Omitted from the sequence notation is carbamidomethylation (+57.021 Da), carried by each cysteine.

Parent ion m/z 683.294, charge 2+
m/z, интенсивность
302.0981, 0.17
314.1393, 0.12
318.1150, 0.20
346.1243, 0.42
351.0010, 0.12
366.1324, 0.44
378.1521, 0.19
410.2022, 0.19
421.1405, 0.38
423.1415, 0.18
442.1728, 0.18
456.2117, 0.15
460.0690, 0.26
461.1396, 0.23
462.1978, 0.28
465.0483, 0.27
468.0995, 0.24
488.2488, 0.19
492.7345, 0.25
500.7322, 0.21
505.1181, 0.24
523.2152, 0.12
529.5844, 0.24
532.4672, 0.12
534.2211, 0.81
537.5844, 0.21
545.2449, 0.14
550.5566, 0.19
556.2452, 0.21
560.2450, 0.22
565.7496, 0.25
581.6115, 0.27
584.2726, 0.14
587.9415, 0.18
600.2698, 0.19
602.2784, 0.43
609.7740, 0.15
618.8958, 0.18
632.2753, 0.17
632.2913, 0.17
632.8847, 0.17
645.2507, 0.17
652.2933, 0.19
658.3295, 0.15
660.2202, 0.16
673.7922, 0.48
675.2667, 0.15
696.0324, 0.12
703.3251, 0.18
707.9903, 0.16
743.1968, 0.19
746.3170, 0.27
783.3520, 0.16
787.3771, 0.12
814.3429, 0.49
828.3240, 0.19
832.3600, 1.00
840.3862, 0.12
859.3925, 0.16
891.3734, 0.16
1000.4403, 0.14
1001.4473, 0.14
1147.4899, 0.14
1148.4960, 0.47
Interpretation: AGKTDETEPAM[Oxidation]AE - 99%
Calculated monoisotopic mass: 1364.5766 Da
Matched intensity: 28%
From protein: ATP-dependent clp protease ATP-binding subunit ClpA (clpA, A0A0H3C9D6)
Protein positions: 764-776
Protein's organism: Caulobacter vibrioides
Stretches of unproven order: A1-E6, P9-A10
Fragment assignments:
832.3600 → b8
534.2211 → y5
366.1324 → y3
602.2784 → b6
346.1243 → internal-TDE
500.7322 → b10^2+
703.3251 → b7
645.2507 → y6-18
456.2117 → b5-17
609.7740 → b12^2+
584.2726 → b6-18
1147.4899 → b11

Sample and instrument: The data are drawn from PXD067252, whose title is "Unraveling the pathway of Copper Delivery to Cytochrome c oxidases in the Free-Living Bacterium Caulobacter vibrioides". The sample was sourced from Caulobacter vibrioides NA1000. Sample details: strain: NA1000; material: whole cells. Cleavage enzyme: trypsin. The instrument was timsTOF Pro.